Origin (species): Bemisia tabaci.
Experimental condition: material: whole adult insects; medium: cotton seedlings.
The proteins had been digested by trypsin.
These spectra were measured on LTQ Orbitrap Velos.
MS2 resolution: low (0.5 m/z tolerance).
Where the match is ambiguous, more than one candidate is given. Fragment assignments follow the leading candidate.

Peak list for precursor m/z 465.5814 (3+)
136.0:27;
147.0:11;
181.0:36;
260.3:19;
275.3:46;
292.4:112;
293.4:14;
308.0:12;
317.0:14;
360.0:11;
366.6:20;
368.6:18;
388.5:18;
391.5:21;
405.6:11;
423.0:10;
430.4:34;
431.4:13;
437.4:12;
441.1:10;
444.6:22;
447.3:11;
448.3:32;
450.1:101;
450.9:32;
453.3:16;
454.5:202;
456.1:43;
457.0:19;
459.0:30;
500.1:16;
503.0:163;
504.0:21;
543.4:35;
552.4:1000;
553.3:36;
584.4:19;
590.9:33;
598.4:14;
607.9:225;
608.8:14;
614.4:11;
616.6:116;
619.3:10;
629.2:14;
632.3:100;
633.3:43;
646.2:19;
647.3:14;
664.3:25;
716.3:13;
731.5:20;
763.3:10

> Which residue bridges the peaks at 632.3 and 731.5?
Gap: 99.2 | Match: valine (V) | Residue mass: 99.1

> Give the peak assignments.
275.3 y2 +KK, 632.3 y5 +EDI, 731.5 y6 +V, 366.6 y6 2+, 503.0 y8 2+ +SW, 552.4 y9 2+ +V, 616.6 y10 2+ +Q, 292.4 b2 +YQ, 664.3 b5 +VSW, 543.4 y9-H2O 2+, 450.1 a4 or y7-H2O 2+, 633.3 y5 M+1

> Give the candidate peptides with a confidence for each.
YQVSWVEDIKK (firm, 99%)

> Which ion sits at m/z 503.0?
That's y8 2+ at m/z 503.0, in other words the last 8 residues (SWVEDIKK), charge 2+.